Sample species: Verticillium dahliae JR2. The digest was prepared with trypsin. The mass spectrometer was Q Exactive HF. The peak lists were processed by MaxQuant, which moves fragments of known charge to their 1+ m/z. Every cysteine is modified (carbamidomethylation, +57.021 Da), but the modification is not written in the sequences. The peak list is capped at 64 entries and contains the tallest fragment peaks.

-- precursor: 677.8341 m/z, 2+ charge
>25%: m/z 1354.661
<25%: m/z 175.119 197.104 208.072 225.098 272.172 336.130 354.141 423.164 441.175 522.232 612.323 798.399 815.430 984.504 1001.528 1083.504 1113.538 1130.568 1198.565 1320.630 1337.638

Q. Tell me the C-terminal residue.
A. Residue: arginine (R).

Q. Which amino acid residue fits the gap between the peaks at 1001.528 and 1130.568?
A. A difference of 129.040 is observed; it matches glutamate (E), residue mass 129.043.

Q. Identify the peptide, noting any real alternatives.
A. SHESVWNSRPR - 99%

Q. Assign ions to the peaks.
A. 175.119 -> y1; 197.104 -> a2; 225.098 -> b2; 272.172 -> y2; 336.130 -> b3-H2O; 354.141 -> b3; 423.164 -> b4-H2O; 441.175 -> b4; 522.232 -> b5-H2O; 612.323 -> y5-NH3; 798.399 -> y6-NH3; 815.430 -> y6; 984.504 -> y8-NH3; 1001.528 -> y8; 1083.504 -> b9; 1113.538 -> y9-NH3; 1130.568 -> y9; 1354.661 -> p

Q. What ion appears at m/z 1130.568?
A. m/z: 1130.568 | Ion: y9 | Description: the last 9 residues (ESVWNSRPR), charge 1+

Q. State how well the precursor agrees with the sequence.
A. With a calculated m/z of 677.8342, the error comes to -0.1 ppm.

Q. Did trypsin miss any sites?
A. The peptide contains none.

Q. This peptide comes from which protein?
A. Uncharacterized protein (BJF96_g1462, A0A2J8CEZ0), residues 2 to 12.